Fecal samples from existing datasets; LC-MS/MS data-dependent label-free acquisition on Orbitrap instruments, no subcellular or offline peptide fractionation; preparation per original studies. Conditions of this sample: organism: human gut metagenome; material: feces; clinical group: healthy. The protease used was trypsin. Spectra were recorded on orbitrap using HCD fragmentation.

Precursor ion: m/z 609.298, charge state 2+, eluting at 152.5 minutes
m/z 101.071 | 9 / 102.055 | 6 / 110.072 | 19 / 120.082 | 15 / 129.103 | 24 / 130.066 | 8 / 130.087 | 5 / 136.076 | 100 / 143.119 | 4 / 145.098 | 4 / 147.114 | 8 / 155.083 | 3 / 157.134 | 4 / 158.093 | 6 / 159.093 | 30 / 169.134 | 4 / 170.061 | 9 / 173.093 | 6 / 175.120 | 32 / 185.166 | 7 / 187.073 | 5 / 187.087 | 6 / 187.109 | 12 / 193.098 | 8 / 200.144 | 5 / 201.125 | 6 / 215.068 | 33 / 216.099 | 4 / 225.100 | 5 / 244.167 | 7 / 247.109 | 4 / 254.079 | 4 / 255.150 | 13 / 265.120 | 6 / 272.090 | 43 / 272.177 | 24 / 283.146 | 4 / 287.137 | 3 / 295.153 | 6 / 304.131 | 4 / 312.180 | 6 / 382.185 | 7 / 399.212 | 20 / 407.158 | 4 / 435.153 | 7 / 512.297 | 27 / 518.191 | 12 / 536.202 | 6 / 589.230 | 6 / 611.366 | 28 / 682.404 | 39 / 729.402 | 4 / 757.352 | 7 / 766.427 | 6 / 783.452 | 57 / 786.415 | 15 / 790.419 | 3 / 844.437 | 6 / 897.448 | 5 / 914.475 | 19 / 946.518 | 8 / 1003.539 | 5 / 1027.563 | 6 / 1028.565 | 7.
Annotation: y1 (175.12), y2 (312.18), y3 (399.21), y4 (512.30), y5 (611.37), y6 (682.40), y7 (783.45), y8 (946.52), y9 (1003.54), b2 (215.07), b3 (272.09), b4 (435.15), b5 (536.20), y1-NH3 (158.09), y2-NH3 (295.15), y3-NH3 (382.19), y7-NH3 (766.43), b3-H2O (254.08), b5-H2O (518.19), b6-H2O (589.23), a2 (187.07), a4 (407.16), TA-CO internal (145.10), TA-H2O internal (155.08), TA internal (173.09), IS internal (201.13), SH internal (225.10), YT-H2O internal (247.11), YT internal (265.12), imm H (110.07), imm Y (136.08)
Interpretation: [Formyl]-DAGYTAVISHR
Estimated confidence: probable, 90%
Formula: C52H80N16O18
Share of listed intensity explained: 64%
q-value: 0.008
Measured neutral mass: 1216.581 Da
Residues whose order the peaks leave open: D1-A2